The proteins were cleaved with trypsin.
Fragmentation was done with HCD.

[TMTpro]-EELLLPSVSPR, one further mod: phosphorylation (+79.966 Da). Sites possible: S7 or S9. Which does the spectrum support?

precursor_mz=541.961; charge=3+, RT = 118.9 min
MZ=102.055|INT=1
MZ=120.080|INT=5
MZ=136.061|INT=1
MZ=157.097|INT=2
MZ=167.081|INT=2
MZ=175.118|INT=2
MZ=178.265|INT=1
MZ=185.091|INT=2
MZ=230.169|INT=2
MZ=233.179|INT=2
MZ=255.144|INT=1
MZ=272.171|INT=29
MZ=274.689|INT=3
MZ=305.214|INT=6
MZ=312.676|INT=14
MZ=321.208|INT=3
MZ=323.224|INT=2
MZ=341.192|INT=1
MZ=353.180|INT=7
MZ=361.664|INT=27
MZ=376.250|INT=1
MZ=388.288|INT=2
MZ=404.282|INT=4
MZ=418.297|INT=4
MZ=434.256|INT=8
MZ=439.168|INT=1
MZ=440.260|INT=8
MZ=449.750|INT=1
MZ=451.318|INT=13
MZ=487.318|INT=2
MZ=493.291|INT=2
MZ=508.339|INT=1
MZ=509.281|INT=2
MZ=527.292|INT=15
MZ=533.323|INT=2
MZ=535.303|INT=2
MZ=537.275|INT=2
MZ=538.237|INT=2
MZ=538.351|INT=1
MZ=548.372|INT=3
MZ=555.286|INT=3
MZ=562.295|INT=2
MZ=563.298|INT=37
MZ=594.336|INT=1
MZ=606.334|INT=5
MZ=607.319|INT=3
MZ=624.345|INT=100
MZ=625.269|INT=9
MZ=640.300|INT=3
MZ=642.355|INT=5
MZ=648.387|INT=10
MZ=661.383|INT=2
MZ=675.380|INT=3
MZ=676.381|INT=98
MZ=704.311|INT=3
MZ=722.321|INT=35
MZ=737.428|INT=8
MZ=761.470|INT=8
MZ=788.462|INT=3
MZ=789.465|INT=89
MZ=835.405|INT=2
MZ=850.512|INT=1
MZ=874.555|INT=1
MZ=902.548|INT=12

The modification resides on S9; written in full, [TMTpro]-EELLLPSVS[Phospho]PR. There is a fit between y3 at 439.168 and y4 at 538.237 and S9, and none between y3 at 439.168 and y4 at 538.237 and S7.

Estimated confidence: 0.99
Identified fragments: y1 +R = 175.12, y2 +P = 272.17, y3 +S[Phospho] = 439.17, y4 +V = 538.24, y5 +S = 625.27, y6 +P = 722.32, y6^2 = 361.66, y7 +L = 835.41, b1 +[TMTpro]-E = 434.26, b2 +E = 563.30, b3 +L = 676.38, b4 +L = 789.47, b5 +L = 902.55, y2-NH3 = 255.14, y3-H3PO4 = 341.19, y4-H3PO4 = 440.26, y5-H3PO4 = 527.29, y6-H3PO4 = 624.35, y6-H2O = 704.31, y6-H3PO4^2 = 312.68, y7-H3PO4 = 737.43, y8-H3PO4 = 850.51, a2 = 535.30, a3 = 648.39, a4 = 761.47, a5 = 874.56, internal PS-CO = 157.10, internal PS-H2O = 167.08, internal PS = 185.09, E immonium = 102.06, cleaved tag = 305.21